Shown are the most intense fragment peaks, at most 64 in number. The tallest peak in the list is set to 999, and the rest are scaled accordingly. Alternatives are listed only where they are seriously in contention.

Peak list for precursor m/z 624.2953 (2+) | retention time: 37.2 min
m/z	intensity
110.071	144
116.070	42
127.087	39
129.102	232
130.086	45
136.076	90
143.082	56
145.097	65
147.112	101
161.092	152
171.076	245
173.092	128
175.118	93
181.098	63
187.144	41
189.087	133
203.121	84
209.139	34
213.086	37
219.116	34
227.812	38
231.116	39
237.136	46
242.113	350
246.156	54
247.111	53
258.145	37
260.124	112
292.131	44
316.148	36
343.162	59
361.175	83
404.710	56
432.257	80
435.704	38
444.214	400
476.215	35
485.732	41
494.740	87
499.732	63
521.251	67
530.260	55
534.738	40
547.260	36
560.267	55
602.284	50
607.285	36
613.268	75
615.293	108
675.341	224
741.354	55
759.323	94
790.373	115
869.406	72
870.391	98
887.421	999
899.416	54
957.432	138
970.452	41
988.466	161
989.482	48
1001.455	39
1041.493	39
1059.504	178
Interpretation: STATPDQDREK, firm, 99%
PTMs: none
Molecular formula: C49H82N16O22
Monoisotopic mass: 1246.5790 Da
Precursor mass error: -2.3 ppm
Explained intensity: 71%
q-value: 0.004
Order taken from the database: S1-T2, Q7-D8, R9-E10
Matched peaks:
887.421 → y7
444.214 → y7 2+
242.113 → b3-H2O
171.076 → b2-H2O
129.102 → y1-H2O
675.341 → y5
1059.504 → y9
988.466 → y8
161.092 → a2
189.087 → b2
173.092 → int(TA)
790.373 → y6
260.124 → b3
615.293 → precursor-H2O 2+
147.112 → y1
870.391 → y7-NH3
494.740 → y8 2+
361.175 → b4
432.257 → y3
869.406 → y7-H2O
521.251 → y9-H2O 2+
145.097 → int(TA-CO)
343.162 → b4-H2O
530.260 → y9 2+
130.086 → y1-NH3
970.452 → y8-H2O
485.732 → y8-H2O 2+
1041.493 → y9-H2O
435.704 → y7-NH3 2+
213.086 → int(PD)
258.145 → y2-H2O

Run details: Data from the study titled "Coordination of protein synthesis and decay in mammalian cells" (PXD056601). Organism of origin: Mus musculus. Protease used: trypsin. The fragmentation method was HCD, and the measurements were made on Orbitrap Exploris 480.